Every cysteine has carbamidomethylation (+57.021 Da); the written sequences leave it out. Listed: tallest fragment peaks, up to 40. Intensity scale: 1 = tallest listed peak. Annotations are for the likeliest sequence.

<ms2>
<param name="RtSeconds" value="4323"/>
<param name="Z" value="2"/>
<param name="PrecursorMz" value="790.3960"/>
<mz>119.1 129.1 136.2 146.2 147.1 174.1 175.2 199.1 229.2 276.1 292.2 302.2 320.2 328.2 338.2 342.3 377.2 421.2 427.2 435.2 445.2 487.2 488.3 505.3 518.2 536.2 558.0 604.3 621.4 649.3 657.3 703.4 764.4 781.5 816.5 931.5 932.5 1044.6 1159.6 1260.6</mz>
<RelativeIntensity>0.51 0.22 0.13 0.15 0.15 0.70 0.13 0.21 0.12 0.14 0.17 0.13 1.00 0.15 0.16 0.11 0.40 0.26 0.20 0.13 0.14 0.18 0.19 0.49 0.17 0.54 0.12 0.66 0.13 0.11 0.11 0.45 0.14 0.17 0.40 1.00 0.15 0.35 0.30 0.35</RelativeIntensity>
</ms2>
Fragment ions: y1 +K (147.1) | y2 +E (276.1) | y3 +T (377.2) | y4 +Q (505.3) | y5 +V (604.3) | y6 +V (703.4) | y7 +L (816.5) | y8 +D (931.5) | y9 +I (1044.6) | y10 +D (1159.6) | y11 +T (1260.6) | b2 +TW[Dioxidation] (320.2) | b3 +T (421.2) | b4 +D (536.2) | b5 +I (649.3) | b6 +D (764.4) | y1-H2O (129.1) | y4-H2O (487.2) | y4-NH3 (488.3) | b2-H2O (302.2) | b4-H2O (518.2) | a2 (292.2) | p-H2O^2 (781.5) | y8+i (932.5)
Sequences that fit: {"TW[Dioxidation]TDIDLVVQTEK": 0.90}
Molecular formula: C69H110N16O26 | Calculated monoisotopic mass: 1578.7777 Da | Share of listed intensity explained: 72% | Order taken from the database: T1-W2

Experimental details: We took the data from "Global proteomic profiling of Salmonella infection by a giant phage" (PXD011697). Sample details: organism: Salmonella enterica serovar Typhimurium; material: cells; medium: M9CA medium with glucose. Enzyme: trypsin. Instrument | Orbitrap Fusion Lumos. Fragments were measured at unit resolution, so match them within 0.5 m/z.